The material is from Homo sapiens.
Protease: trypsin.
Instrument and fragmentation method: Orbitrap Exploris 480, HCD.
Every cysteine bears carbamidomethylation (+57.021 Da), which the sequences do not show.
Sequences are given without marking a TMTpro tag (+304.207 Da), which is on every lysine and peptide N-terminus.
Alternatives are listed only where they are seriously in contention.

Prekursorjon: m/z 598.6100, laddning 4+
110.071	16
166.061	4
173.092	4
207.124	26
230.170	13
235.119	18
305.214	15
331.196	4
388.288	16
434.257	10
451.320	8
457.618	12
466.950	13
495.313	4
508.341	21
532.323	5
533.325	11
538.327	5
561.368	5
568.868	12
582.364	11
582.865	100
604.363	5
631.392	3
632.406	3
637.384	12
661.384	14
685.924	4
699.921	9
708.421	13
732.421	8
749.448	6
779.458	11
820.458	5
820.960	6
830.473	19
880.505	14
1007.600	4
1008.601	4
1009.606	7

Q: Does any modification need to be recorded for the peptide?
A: No modifications to list.

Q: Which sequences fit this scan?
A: EVAGAKPHITAAEGK, 0.99

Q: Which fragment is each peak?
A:
| m/z | ion |
|---|---|
| 110.071 | H immonium |
| 173.092 | internal TA |
| 207.124 | internal PH-CO |
| 235.119 | internal PH |
| 305.214 | whole tag |
| 434.257 | b1 |
| 451.320 | y1 |
| 466.950 | b8+++ |
| 508.341 | y2 |
| 533.325 | b2 |
| 538.327 | b10+++ |
| 561.368 | internal GAK |
| 582.865 | b6++ |
| 604.363 | b3 |
| 631.392 | b7++ |
| 632.406 | internal AGAK |
| 637.384 | y3 |
| 661.384 | b4 |
| 699.921 | b8++ |
| 708.421 | y4 |
| 732.421 | b5 |
| 779.458 | y5 |
| 880.505 | y6 |

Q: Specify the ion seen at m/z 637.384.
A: m/z 637.384 is due to y3, that is, the last 3 residues (EGK), charge 1+.

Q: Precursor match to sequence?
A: The mass error is +0.2 ppm, as the calculated m/z is 598.6099.

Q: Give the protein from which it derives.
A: MICOS complex subunit MIC60 (IMMT, Q16891), residues 316 to 330.

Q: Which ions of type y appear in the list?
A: y1, y2, y3, y4, y5 and y6.